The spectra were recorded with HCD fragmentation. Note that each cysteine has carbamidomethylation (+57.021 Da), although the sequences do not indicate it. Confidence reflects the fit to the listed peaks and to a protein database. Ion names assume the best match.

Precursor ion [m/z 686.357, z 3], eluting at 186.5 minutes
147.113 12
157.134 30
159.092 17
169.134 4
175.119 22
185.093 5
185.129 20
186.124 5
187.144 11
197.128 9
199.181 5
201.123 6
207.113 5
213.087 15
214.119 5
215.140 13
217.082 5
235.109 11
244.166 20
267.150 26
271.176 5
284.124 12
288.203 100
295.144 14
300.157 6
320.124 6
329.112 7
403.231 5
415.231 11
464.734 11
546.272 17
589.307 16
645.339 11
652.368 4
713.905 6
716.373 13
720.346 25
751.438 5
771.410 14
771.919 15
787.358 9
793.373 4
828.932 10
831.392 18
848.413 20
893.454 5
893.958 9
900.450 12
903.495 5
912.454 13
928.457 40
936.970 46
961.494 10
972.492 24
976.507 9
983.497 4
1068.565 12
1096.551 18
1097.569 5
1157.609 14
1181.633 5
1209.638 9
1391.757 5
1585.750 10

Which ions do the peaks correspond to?
288.203 is y2, 936.970 is y15^2+, 928.457 is y15-NH3^2+, 157.134 is a2, 720.346 is y5, 972.492 is y16^2+, 175.119 is y1, 244.166 is a3, 848.413 is y6, 185.129 is b2, 1096.551 is b10, 831.392 is y6-NH3, 159.092 is imm(W), 589.307 is y4, 771.410 is y12^2+, 1157.609 is y9, 1068.565 is a10, 900.450 is b8, 961.494 is y7, 828.932 is y13^2+, 893.958 is y14^2+ isotope, 197.128 is int PV, 787.358 is b7, 1209.638 is b11, 713.905 is y11^2+, 893.454 is y14^2+, 403.231 is y3, 271.176 is y2-NH3, 217.082 is int SE, 169.134 is int PV-CO

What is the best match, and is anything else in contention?
LASEDDRLPVIQMWDLR
Reliability: firm
Alternatives: none